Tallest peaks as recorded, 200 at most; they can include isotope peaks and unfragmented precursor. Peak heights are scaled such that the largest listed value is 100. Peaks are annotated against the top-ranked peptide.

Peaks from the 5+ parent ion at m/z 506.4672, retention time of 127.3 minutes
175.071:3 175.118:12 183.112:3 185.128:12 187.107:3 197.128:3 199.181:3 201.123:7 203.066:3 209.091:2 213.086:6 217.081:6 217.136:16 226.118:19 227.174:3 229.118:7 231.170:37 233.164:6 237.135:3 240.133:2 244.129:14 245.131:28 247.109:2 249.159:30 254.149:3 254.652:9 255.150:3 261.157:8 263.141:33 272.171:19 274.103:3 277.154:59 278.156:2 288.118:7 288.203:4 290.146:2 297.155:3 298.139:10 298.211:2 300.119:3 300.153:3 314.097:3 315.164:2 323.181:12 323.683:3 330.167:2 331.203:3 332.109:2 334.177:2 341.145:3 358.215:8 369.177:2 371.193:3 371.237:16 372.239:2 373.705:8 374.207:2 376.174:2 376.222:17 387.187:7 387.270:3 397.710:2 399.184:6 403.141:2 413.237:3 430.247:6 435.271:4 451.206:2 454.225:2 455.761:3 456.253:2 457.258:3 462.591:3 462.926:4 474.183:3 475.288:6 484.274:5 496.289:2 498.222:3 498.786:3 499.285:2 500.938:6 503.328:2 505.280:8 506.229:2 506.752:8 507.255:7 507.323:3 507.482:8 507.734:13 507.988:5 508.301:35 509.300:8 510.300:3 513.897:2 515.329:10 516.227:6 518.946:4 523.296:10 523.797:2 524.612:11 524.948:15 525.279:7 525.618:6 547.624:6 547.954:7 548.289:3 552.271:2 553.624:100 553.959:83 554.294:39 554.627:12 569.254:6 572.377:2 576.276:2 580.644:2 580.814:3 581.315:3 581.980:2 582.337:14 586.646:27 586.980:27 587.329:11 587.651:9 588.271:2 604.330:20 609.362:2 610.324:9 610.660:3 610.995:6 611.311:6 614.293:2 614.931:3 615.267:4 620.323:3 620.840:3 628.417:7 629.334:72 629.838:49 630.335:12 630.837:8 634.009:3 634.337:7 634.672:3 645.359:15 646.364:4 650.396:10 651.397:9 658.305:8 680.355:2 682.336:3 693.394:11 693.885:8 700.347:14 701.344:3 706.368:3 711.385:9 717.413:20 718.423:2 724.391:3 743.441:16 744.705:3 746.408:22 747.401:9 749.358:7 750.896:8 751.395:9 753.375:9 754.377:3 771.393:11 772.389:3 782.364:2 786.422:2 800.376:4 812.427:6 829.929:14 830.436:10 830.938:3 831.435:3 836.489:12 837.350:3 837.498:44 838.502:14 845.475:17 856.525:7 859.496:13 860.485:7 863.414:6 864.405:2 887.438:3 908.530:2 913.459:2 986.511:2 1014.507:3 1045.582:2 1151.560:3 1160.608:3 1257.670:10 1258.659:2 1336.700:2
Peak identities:
175.07 int DS-CO
175.12 y1
185.13 b2
187.11 int VS
197.13 int VP
201.12 int LD-CO
203.07 int DS
213.09 int PD
217.08 int SE
229.12 int LD
237.14 int HV
244.13 int DK
254.65 y4²⁺
272.17 y2
274.10 int SAD
288.12 int SEA
298.21 b3
300.12 int PDS
300.15 int ALD
314.10 int DSE-H2O
315.16 int ADK
323.18 y5²⁺
323.68 y5²⁺+i
332.11 int DSE
371.19 int EAAV
371.24 y3
372.24 y3+i
373.71 y6²⁺
374.21 y6²⁺+i
376.17 int THH
387.19 int ALDS
399.18 int PDSV
403.14 int DSEA
413.24 b4
430.25 y7²⁺
462.59 y12³⁺
462.93 y12³⁺+i
500.94 y13³⁺
508.30 y4
509.30 y4+i
510.30 y4+2i
523.30 y9²⁺
523.80 y9²⁺+i
524.61 y14³⁺
524.95 y14³⁺+i
525.28 y14³⁺+2i
525.62 y14³⁺+3i
553.62 y15³⁺
553.96 y15³⁺+i
554.29 y15³⁺+2i
554.63 y15³⁺+3i
580.81 y10²⁺
581.32 y10²⁺+i
586.65 y16³⁺
586.98 y16³⁺+i
610.32 y17³⁺
610.66 y17³⁺+i
611.00 y17³⁺+2i
611.31 b6-H2O
620.32 y11-H2O²⁺
629.33 y11²⁺
629.84 y11²⁺+i
630.34 y11²⁺+2i
630.84 y11²⁺+3i
634.01 y18³⁺
645.36 y5
646.36 y5+i
682.34 b7-H2O
693.39 y12²⁺
700.35 b7
701.34 b7+i
746.41 y6
750.90 y13²⁺
751.40 y13²⁺+i
753.38 b8-H2O
754.38 b8-H2O+i
771.39 b8
786.42 y14²⁺
829.93 y15²⁺
830.44 y15²⁺+i
830.94 y15²⁺+2i
831.44 y15²⁺+3i
859.50 y7
1045.58 y9
1160.61 y10
1257.67 y11
Assignment: LALDSEAAVSADKPDSVLTHHVPR
How sure: confident
Competing matches: nothing close
Modifications: none; Chemical formula: C109H178N32O37; Calculated mass: 2527.3031 Da; Precursor error: -1.4 ppm; Matched intensity: 54%; Bonds covered: 20 of 23; Organism: Homo sapiens; Neutral mass: 2527.300 Da

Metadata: Sample origin: Homo sapiens. Experimental condition: strain: K562; treatment: none (nuclear proteome); extract: nuclear extract, FASP digest; method: label-free, SAX fractionation; fraction: SAX pH 8. The digest was prepared with trypsin. Acquired with HCD fragmentation.